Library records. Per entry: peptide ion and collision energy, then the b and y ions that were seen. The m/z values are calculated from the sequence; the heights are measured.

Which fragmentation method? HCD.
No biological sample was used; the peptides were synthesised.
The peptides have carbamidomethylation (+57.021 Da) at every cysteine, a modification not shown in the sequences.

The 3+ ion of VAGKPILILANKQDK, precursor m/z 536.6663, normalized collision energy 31
BEGIN PEAKS
147.113 [20] y1
171.113 [23] b2
228.134 [2] b3
262.140 [6] y2
283.687 [2] b6²⁺
316.672 [4] y5²⁺
340.229 [9] b7²⁺
352.190 [10] y6²⁺
356.229 [6] b4
390.198 [8] y3
396.771 [6] b8²⁺
408.732 [26] y7²⁺
453.313 [4] b9²⁺
465.274 [9] y8²⁺
518.293 [10] y4
521.816 [8] y9²⁺
566.366 [13] b6
578.358 [4] y10²⁺
626.885 [100] y11²⁺
632.336 [31] y5
679.450 [64] b7
690.932 [5] y12²⁺
703.373 [71] y6
719.443 [52] y13²⁺
731.443 [5] b14²⁺
754.962 [44] y14²⁺
792.534 [37] b8
816.457 [60] y7
905.618 [3] b9
929.541 [19] y8
1042.625 [10] y9
1155.710 [1] y10
1252.762 [10] y11
END PEAKS

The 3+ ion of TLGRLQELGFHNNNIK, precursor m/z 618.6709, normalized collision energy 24
BEGIN PEAKS
147.113 [52] y1
215.139 [19] b2
260.197 [10] y2
370.196 [52] y6²⁺
399.727 [14] b7²⁺
443.730 [24] y7²⁺
456.269 [10] b8²⁺
472.241 [33] y8²⁺
484.780 [14] b9²⁺
488.283 [10] y4
528.783 [81] y9²⁺
593.304 [5] y10²⁺
602.326 [52] y5
626.844 [43] b11²⁺
683.865 [14] b12²⁺
713.875 [10] y12²⁺
739.385 [43] y6
740.886 [14] b13²⁺
797.908 [100] b14²⁺
820.437 [52] y14²⁺
854.450 [57] b15²⁺
876.979 [5] y15²⁺
911.531 [14] b8
943.474 [29] y8
968.552 [24] b9
1115.621 [24] b10
END PEAKS

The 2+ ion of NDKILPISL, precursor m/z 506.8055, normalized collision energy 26
BEGIN PEAKS
132.102 [25] y1
219.134 [100] y2
230.077 [3] b2
332.218 [1] y3
341.200 [29] b6²⁺
358.172 [5] b3
397.742 [2] b7²⁺
429.271 [30] y4
441.258 [7] b8²⁺
471.256 [18] b4
542.355 [4] y5
584.340 [48] b5
681.393 [14] b6
783.534 [3] y7
794.477 [58] b7
881.509 [13] b8
END PEAKS

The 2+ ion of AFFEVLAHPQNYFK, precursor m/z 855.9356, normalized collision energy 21
BEGIN PEAKS
147.113 [14] y1
219.113 [6] b2
294.181 [18] y2
366.181 [8] b3
457.245 [7] y3
467.233 [3] y7²⁺
495.224 [20] b4
559.293 [4] y9²⁺
571.287 [7] y4
594.292 [28] b5
608.827 [9] y10²⁺
627.817 [2] b11²⁺
673.349 [12] y11²⁺
699.346 [3] y5
707.376 [24] b6
709.349 [13] b12²⁺
746.883 [32] y12²⁺
778.413 [36] b7
782.883 [2] b13²⁺
796.399 [100] y6
820.417 [5] y13²⁺
915.472 [66] b8
933.458 [65] y7
1004.495 [44] y8
1117.579 [31] y9
1140.584 [5] b10
1216.647 [10] y10
1254.627 [5] b11
1345.690 [6] y11
1417.690 [13] b12
1492.758 [2] y12
1564.758 [11] b13
END PEAKS

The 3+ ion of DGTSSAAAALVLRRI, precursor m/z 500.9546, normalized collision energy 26
BEGIN PEAKS
132.102 [2] y1
173.056 [7] b2
274.103 [11] b3
420.793 [1] y7²⁺
456.311 [6] y8²⁺
491.830 [22] y9²⁺
527.348 [32] y10²⁺
570.864 [66] y11²⁺
614.380 [100] y12²⁺
664.904 [19] y13²⁺
685.381 [3] b14²⁺
693.415 [2] y14²⁺
END PEAKS

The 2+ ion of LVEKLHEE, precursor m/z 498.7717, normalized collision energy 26
BEGIN PEAKS
148.060 [2] y1
213.160 [32] b2
277.103 [6] y2
342.202 [5] b3
360.724 [2] b6²⁺
392.695 [12] y6²⁺
414.162 [9] y3
425.245 [27] b7²⁺
442.230 [25] y7²⁺
470.297 [1] b4
527.246 [7] y4
583.381 [3] b5
655.341 [15] y5
720.440 [14] b6
784.384 [100] y6
849.483 [2] b7
883.452 [17] y7
END PEAKS

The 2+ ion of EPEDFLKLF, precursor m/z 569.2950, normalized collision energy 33
BEGIN PEAKS
166.086 [100] y1
227.103 [5] b2
279.170 [42] y2
334.213 [5] y5²⁺
407.265 [77] y3
504.774 [17] y8²⁺
520.349 [36] y4
618.241 [3] b5
667.418 [14] y5
731.325 [3] b6
782.445 [17] y6
911.487 [12] y7
END PEAKS

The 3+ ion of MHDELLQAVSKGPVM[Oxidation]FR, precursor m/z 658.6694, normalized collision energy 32
BEGIN PEAKS
175.119 [46] y1
269.107 [100] b2
322.187 [7] y2
333.176 [7] y5²⁺
361.686 [7] y6²⁺
370.176 [11] b6²⁺
384.134 [21] b3
425.734 [14] y7²⁺
434.205 [14] b7²⁺
469.250 [11] y8²⁺
513.176 [18] b4
518.784 [7] y9²⁺
554.303 [11] y10²⁺
568.291 [7] y4
618.332 [7] y11²⁺
626.260 [32] b5
665.344 [36] y5
674.874 [7] y12²⁺
722.365 [89] y6
739.344 [32] b6
795.937 [7] y14²⁺
850.460 [18] y7
853.451 [54] y15²⁺
867.403 [21] b7
921.980 [7] y16²⁺
937.492 [54] y8
938.440 [46] b8
1036.561 [18] y9
1037.508 [14] b9
1107.598 [11] y10
1235.656 [7] y11
END PEAKS

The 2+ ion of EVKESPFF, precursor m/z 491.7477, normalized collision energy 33
BEGIN PEAKS
166.086 [100] y1
313.155 [14] y2
335.674 [3] b6²⁺
410.207 [8] y3
486.256 [7] b4
497.239 [3] y4
573.288 [20] b5
670.341 [5] b6
754.377 [17] y6
817.409 [9] b7
END PEAKS

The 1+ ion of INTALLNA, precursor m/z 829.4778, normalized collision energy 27
BEGIN PEAKS
204.098 [12] y2
228.134 [11] b2
317.182 [11] y3
329.182 [17] b3
400.219 [96] b4
430.266 [15] y4
513.303 [100] b5
626.387 [37] b6
END PEAKS

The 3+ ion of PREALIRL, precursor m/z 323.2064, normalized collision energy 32
BEGIN PEAKS
127.584 [2] b2²⁺
132.102 [2] y1
192.106 [16] b3²⁺
227.624 [10] b4²⁺
254.161 [48] b2
288.203 [93] y2
383.204 [43] b3
401.287 [100] y3
435.780 [8] y7²⁺
454.241 [47] b4
514.371 [22] y4
567.325 [8] b5
585.408 [5] y5
714.451 [2] y6
END PEAKS